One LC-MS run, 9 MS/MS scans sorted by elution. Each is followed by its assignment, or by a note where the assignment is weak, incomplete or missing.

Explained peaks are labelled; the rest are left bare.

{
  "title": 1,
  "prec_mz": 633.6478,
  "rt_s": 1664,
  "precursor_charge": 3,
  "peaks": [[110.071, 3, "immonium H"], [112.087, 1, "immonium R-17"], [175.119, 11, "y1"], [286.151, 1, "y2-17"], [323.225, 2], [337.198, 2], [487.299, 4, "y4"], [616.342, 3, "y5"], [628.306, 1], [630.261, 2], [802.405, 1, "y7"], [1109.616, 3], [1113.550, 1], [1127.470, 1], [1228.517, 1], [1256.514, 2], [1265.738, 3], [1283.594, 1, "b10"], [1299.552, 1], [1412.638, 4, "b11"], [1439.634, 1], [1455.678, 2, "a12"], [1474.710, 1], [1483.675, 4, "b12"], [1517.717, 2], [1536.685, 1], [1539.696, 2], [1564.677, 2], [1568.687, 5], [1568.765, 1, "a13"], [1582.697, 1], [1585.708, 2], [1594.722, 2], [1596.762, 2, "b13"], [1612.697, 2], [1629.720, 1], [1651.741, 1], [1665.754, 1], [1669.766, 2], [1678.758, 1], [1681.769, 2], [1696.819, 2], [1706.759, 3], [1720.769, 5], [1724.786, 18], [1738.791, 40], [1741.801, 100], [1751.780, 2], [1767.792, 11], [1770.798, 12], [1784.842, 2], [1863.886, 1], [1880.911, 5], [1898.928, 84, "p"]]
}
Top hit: (tmtpro)-IGGHGGEYGEEALQR and a sodium ion in place of a proton (+21.982 Da), position not fixed by the fragments
P(correct): 0.40
Not ruled out: none of these, probability 0.60

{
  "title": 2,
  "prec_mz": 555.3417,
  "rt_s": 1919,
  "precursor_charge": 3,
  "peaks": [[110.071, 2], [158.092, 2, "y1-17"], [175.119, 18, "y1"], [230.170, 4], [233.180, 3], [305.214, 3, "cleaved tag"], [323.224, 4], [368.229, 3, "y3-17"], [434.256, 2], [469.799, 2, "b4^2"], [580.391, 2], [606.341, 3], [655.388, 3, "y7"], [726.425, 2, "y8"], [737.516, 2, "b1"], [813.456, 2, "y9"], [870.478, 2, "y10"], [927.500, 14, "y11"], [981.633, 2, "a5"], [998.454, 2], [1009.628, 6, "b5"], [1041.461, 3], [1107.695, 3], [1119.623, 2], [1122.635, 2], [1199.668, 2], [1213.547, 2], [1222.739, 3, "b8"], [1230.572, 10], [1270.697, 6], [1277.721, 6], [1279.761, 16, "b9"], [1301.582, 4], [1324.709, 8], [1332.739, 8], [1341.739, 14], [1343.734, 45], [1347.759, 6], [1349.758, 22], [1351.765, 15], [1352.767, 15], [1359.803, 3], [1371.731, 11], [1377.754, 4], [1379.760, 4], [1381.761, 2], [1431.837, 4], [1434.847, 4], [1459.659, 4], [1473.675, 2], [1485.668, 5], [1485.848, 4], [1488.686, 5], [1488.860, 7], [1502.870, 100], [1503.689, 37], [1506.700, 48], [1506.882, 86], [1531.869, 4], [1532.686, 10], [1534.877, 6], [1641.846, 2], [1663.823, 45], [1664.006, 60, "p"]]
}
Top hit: (tmtpro)-K(tmtpro)GGSAVGGGPLR
P(correct): 0.90
Modifications: a TMTpro tag on the N-terminus and a TMTpro tag on K1 | Explained intensity: 19% | Bonds covered: 8 of 11 | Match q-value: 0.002 | Protein match: Synaptotagmin-3 (Syt3, P40748)

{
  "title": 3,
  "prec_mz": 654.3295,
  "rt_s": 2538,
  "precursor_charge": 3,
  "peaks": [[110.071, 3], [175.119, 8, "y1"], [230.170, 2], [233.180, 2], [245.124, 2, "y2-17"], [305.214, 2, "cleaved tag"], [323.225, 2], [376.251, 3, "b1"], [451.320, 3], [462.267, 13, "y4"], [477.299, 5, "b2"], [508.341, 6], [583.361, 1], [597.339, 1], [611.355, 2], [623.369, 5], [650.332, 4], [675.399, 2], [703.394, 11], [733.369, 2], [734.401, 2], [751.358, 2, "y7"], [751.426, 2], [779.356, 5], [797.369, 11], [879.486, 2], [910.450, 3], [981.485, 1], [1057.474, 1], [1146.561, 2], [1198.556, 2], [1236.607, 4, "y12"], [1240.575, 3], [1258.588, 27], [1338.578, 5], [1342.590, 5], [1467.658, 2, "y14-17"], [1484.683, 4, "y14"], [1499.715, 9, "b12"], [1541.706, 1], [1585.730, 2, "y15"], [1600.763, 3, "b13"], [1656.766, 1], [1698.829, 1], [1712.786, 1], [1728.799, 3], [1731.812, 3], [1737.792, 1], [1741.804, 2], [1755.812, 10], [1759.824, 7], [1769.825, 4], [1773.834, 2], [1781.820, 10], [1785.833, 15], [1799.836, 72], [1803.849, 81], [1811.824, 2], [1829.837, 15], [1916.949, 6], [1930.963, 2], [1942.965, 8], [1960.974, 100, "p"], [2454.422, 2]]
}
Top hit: (tmtpro)-ATPEPSSTLSSDTVSR and a sodium ion in place of a proton (+21.982 Da), position not fixed by the fragments
P(correct): 0.40
Not ruled out: none of these, probability 0.60

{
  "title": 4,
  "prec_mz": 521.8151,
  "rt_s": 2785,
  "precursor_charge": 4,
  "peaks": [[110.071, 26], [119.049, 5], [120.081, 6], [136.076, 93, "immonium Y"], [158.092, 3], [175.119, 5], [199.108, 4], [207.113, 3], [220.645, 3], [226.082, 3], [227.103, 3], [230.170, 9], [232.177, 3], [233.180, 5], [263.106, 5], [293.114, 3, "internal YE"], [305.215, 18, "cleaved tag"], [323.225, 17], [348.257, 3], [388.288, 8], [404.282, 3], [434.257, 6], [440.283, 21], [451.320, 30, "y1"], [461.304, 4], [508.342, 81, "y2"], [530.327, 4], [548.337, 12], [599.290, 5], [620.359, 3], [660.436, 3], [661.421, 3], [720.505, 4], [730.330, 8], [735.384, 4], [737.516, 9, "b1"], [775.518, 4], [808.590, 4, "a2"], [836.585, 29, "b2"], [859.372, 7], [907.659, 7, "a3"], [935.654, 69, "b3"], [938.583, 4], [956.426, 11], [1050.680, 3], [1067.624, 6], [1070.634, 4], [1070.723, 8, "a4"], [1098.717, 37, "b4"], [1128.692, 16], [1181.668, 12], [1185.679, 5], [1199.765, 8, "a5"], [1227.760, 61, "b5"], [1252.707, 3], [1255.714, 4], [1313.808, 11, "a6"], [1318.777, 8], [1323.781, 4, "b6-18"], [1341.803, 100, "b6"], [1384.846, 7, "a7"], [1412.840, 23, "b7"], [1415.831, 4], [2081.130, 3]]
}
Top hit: (tmtpro)-K(tmtpro)VVYENAYGK(tmtpro) as its M+1 isotope
P(correct): 0.99
Modifications: a TMTpro tag on the N-terminus, a TMTpro tag on K1 and a TMTpro tag on K10 | Explained intensity: 68% | Bonds covered: 9 of 9 | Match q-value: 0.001 | Protein match: Thioredoxin reductase 1, cytoplasmic (Txnrd1, O89049)

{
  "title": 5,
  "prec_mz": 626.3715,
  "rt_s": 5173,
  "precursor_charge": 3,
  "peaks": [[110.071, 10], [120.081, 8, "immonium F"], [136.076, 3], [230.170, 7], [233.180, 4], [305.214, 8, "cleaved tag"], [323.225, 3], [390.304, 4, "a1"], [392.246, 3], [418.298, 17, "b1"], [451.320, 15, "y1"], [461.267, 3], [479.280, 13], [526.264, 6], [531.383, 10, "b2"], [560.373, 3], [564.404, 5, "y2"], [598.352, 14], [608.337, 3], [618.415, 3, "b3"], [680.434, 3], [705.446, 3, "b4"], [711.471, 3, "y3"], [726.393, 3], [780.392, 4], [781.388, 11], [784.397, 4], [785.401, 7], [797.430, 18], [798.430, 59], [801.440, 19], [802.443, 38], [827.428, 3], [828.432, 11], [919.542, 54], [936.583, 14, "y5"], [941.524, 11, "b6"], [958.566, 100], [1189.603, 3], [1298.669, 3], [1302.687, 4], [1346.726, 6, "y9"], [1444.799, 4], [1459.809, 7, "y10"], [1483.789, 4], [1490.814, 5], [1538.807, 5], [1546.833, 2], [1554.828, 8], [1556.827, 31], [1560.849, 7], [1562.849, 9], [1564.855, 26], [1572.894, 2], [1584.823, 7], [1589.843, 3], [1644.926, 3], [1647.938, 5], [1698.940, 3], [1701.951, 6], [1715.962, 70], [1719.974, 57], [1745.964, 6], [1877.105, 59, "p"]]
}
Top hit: (tmtpro)-LISSVDPQFLK(tmtpro) plus a sodium ion in place of a proton (+21.982 Da), site not determined
P(correct): 0.75
Not ruled out: none of these, probability 0.25

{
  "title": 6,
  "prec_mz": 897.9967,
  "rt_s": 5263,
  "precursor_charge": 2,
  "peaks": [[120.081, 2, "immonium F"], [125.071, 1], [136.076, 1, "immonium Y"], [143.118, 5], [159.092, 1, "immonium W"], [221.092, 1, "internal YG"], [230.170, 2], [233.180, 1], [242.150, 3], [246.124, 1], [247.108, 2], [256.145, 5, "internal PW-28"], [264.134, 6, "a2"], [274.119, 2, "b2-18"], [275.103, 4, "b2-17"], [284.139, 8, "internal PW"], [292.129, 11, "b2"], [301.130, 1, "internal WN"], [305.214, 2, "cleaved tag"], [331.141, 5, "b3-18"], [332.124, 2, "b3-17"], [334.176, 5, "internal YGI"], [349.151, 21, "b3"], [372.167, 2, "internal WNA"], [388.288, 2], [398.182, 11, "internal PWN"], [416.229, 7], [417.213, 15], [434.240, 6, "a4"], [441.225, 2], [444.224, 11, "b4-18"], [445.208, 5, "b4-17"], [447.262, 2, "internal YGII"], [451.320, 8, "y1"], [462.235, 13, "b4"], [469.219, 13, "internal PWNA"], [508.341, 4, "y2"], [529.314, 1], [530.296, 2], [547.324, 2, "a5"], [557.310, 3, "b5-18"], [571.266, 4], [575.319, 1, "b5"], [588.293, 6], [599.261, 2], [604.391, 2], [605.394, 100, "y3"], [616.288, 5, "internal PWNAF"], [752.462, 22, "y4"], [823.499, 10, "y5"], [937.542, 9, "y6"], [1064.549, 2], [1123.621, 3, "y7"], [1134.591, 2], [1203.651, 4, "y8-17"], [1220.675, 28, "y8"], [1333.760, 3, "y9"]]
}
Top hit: QYGIIPWNAFPGK(tmtpro)
P(correct): 0.99
Modifications: a TMTpro tag on K13 | Explained intensity: 85% | Bonds covered: 11 of 12 | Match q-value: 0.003 | Protein match: Neuronal membrane glycoprotein M6-b (Gpm6b, Q9JJK1)

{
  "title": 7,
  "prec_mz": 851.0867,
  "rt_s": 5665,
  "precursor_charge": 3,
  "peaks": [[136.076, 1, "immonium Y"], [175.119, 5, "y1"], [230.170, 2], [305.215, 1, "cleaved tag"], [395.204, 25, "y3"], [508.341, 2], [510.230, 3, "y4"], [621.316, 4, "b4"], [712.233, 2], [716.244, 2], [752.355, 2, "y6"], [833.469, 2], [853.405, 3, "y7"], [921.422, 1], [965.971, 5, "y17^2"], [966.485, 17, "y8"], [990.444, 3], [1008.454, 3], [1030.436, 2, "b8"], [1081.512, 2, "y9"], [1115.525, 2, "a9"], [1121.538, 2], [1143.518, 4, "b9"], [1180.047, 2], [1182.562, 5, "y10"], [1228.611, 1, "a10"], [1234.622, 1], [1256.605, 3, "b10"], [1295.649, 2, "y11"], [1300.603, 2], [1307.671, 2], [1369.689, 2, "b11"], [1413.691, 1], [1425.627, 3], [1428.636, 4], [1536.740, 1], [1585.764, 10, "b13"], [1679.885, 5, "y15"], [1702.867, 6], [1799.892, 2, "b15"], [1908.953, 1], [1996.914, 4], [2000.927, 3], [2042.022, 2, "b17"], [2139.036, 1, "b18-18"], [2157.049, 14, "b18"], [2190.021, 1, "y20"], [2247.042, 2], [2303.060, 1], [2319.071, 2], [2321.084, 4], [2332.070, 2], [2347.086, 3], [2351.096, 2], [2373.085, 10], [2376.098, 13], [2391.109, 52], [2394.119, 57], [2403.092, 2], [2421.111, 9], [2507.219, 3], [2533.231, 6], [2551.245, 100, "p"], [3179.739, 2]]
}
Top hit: (tmtpro)-GGSDNDASLIITDLTLEDYGR with a sodium ion in place of a proton (+21.982 Da) (unlocalised)
P(correct): 0.90
Protein match: Hyaluronan and proteoglycan link protein 1 (Hapln1, P03994)

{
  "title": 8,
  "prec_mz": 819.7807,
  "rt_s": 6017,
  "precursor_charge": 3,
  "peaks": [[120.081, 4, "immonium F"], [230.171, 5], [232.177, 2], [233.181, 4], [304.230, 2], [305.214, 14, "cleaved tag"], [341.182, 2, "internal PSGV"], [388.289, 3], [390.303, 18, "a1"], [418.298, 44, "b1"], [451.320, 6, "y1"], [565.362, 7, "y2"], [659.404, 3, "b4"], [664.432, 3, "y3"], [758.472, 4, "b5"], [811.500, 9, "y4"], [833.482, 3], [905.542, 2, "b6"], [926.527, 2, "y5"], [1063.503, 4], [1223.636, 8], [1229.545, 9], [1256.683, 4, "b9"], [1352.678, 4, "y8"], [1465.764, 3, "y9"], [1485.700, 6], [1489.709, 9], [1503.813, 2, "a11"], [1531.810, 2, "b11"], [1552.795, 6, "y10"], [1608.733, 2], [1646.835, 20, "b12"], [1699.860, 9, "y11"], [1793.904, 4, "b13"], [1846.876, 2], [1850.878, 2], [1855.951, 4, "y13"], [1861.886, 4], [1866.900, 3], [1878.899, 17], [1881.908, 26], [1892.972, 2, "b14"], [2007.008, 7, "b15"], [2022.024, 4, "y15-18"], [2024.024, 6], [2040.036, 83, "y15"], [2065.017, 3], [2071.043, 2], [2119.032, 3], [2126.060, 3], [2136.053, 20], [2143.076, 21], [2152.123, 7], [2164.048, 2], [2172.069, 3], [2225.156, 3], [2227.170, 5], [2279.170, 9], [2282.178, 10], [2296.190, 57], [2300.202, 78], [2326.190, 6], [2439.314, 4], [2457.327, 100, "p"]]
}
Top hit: (tmtpro)-LPSGVFSLEFQDFVNK(tmtpro) with a sodium ion in place of a proton (+21.982 Da); the site is not settled
P(correct): 0.90
Protein match: Dual specificity mitogen-activated protein kinase kinase 1 (Map2k1, Q01986)

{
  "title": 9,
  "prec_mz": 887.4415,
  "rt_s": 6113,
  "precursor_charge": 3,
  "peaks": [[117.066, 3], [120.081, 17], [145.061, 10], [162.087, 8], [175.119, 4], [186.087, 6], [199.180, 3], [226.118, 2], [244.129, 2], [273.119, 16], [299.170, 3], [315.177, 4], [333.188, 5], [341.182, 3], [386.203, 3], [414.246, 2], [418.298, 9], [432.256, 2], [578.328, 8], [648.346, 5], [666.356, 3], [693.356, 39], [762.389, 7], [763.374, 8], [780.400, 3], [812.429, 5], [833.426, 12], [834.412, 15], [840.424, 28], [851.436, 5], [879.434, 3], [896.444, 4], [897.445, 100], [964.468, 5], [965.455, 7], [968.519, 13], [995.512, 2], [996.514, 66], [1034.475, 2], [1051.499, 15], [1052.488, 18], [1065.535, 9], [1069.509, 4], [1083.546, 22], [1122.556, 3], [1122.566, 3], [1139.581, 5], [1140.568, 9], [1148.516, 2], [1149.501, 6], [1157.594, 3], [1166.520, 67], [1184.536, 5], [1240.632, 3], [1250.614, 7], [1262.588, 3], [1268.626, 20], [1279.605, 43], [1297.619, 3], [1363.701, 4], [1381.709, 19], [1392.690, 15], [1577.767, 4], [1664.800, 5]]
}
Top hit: unassigned

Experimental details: The sample material stems from Rattus norvegicus. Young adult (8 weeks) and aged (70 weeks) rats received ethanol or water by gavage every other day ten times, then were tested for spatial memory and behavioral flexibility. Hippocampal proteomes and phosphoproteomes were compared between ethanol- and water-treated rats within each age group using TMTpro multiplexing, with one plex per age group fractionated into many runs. Sample details: material: hippocampus; time: aged (70 weeks old at start); tmt mix: ethanol gavage and water gavage rats; fraction: 14. The protein sample was treated with trypsin for digestion. Instrument for these spectra: Q Exactive HF.